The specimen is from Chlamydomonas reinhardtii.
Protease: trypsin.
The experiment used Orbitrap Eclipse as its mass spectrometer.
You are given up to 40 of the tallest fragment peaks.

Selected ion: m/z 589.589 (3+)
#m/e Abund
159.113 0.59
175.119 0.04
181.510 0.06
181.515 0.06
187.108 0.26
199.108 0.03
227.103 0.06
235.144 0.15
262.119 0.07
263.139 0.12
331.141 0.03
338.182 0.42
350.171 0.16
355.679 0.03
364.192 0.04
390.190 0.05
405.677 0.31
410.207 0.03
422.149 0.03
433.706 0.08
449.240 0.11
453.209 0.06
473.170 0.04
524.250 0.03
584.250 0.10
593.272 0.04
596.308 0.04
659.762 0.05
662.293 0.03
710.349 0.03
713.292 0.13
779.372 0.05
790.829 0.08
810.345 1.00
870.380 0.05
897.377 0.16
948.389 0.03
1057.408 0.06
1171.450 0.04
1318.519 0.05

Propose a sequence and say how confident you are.
SVYVFNC(cam)SPEMDYR (99%)

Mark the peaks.
159.113	a2
175.119	y1
187.108	b2
199.108	int PE-CO
227.103	int PE
235.144	int VY-CO
262.119	int FN
263.139	int VY
338.182	y2
350.171	b3
405.677	y6^2
410.207	int YVF
422.149	int FNC(cam)
449.240	b4
453.209	y3
473.170	int PEMD
524.250	int YVFN
584.250	y4
596.308	b5
659.762	y10^2
710.349	b6
713.292	y5
790.829	y12^2
810.345	y6
870.380	b7
897.377	y7
1057.408	y8
1171.450	y9
1318.519	y10

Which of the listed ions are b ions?
b2, b3, b4, b5, b6 and b7.